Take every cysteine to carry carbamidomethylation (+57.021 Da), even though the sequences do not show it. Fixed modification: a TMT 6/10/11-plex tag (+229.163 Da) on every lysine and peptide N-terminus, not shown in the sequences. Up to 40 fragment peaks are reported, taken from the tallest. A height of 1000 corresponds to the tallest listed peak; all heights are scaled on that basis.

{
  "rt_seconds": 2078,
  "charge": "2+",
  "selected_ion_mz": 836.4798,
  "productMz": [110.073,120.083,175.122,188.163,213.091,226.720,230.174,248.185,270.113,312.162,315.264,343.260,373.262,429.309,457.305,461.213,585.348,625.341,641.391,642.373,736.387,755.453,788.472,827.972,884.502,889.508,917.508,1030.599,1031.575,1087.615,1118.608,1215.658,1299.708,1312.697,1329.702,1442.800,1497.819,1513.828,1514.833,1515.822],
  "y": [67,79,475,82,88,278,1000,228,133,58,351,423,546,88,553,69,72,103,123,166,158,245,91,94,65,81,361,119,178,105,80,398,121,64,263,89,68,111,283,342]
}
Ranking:
#1 LNPSFEIGPDVVR | firm, 99%
PTMs: only the fixed ones; Formula: C73[13C]4H123N18[15N]O22; Precursor error: +15.3 ppm; Share of listed intensity explained: 80%; Bond coverage: 10 of 12; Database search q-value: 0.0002; Observed mass: 1670.945 Da
Fragment assignments: {"F immonium": 120.083, "y1": 175.122, "int(PD)": 213.091, "tag ion": 230.174, "int(GPD)": 270.113, "int(PDV)": 312.162, "a1": 315.264, "b1": 343.260, "y3": 373.262, "a2": 429.309, "b2": 457.305, "int(PSFE)": 461.213, "y5": 585.348, "y6-NH3": 625.341, "b4": 641.391, "y6": 642.373, "y7": 755.453, "b5": 788.472, "precursor-NH3^2": 827.972, "y8": 884.502, "a6": 889.508, "b6": 917.508, "b7": 1030.599, "y9": 1031.575, "b8": 1087.615, "y10": 1118.608, "y11": 1215.658, "b10": 1299.708, "y12-NH3": 1312.697, "y12": 1329.702, "b12": 1497.819}

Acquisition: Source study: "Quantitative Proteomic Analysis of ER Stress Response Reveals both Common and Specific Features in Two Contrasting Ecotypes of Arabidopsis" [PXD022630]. Sample: Arabidopsis thaliana. Conditions of this sample: material: whole seedlings. enzyme=trypsin. Which instrument and fragmentation? Q Exactive and HCD.